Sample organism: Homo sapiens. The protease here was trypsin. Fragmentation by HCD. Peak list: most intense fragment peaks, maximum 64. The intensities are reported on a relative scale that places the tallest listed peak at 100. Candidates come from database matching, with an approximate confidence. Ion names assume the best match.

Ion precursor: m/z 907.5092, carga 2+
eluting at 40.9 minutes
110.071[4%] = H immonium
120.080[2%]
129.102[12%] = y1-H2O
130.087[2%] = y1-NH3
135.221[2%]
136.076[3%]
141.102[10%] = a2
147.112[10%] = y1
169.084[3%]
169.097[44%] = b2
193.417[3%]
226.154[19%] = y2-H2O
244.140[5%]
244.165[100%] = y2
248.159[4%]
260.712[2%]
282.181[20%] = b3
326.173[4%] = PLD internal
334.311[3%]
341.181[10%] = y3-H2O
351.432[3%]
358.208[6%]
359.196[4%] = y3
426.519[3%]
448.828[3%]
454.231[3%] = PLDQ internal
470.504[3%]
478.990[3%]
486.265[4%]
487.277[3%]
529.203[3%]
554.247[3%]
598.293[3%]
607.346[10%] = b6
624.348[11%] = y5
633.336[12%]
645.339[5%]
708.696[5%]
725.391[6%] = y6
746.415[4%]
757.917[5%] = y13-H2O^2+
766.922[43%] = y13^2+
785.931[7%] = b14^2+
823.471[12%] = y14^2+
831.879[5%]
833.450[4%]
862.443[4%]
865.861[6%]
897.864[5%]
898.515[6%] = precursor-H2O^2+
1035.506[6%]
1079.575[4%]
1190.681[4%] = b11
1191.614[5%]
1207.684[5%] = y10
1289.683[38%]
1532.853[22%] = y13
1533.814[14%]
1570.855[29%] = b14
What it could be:
* PALPLDQLQITHKDPK (99%)
Elemental formula: C82H136N22O24; Monoisotopic mass: 1813.0098 Da; Precursor mass error: -3.3 ppm; Share of listed intensity explained: 69%; Bond coverage: 8 of 15; Organism: Homo sapiens; Precursor neutral mass: 1813.004 Da